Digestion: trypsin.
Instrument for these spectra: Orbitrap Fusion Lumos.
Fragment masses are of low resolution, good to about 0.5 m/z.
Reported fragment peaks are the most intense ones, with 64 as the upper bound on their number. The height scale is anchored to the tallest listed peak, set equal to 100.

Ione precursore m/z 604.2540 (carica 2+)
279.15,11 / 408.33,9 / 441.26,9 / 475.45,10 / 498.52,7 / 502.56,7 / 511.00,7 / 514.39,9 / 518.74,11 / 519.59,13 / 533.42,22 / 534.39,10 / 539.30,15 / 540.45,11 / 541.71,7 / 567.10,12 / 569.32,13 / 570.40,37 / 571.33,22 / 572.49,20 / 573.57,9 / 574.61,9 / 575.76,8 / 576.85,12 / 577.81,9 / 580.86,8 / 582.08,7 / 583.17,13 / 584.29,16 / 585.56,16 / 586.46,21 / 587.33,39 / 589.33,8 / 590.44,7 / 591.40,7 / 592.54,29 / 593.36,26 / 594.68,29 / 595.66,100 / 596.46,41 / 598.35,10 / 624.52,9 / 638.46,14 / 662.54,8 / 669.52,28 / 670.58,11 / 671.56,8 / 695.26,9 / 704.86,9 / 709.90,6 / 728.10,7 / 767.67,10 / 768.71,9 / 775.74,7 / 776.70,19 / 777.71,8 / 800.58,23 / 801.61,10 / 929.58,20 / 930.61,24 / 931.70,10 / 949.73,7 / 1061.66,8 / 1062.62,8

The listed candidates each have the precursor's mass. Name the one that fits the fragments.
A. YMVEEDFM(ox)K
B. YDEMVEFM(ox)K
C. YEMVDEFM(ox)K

Result: B, YDEMVEFM(ox)K. Totals of matched b and y ions: 3 for A, 11 for B and 5 for C.

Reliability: almost certain, 99%
Annotated peaks:
y(3)	441.26
y(4)	570.40
y(5)	669.52
y(6)	800.58
y(7)	929.58
b(2)	279.15
b(3)	408.33
b(4)	539.30
b(5)	638.46
b(8)	1061.66
precursor-H2O 2+	595.66
y(5) M+1	670.58
y(6) M+1	801.61